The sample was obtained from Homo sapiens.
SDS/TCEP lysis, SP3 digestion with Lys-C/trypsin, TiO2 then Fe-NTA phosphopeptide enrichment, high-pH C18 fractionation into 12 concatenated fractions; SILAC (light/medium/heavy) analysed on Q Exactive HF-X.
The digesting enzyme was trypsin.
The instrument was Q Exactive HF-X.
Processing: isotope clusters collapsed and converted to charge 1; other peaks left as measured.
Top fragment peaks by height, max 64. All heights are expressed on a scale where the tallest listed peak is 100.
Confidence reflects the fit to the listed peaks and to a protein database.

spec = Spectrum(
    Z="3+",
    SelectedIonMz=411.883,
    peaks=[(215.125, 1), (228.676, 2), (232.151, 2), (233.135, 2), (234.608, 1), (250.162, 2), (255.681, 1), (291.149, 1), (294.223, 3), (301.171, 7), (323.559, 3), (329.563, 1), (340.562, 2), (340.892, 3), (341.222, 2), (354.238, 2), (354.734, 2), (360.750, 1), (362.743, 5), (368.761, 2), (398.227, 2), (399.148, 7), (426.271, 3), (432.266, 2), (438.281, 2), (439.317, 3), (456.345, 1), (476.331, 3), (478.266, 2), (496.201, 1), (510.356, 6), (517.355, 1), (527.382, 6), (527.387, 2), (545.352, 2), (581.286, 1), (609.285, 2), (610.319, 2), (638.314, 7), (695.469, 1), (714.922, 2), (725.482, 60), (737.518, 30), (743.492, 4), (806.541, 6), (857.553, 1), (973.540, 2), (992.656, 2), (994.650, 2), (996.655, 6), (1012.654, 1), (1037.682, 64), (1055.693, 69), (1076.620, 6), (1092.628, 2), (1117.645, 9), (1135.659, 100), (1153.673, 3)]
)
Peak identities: 737.52 is y6, 399.15 is b3-H3PO4, 527.38 is y4, 510.36 is y4-NH3, 806.54 is y7-H3PO4, 439.32 is y3-NH3, 609.29 is b5-H3PO4, 478.27 is b8-H3PO4++, 232.15 is b2-H3PO4, 228.68 is y3++, 255.68 is y4-NH3++, 360.75 is y6-NH3++, 496.20 is b4-H3PO4, 456.35 is y3
Top candidate: S(ph)R(+6)S(ph)PLAIR(+6)R(+6) (confidence 90%)
Modified residues: phosphorylation on S1, a heavy SILAC label on R2, phosphorylation on S3, a heavy SILAC label on R8 and a heavy SILAC label on R9 | Intensity explained: 15% | Residues whose order the peaks leave open: S1-S3, P4-L5, I7-R9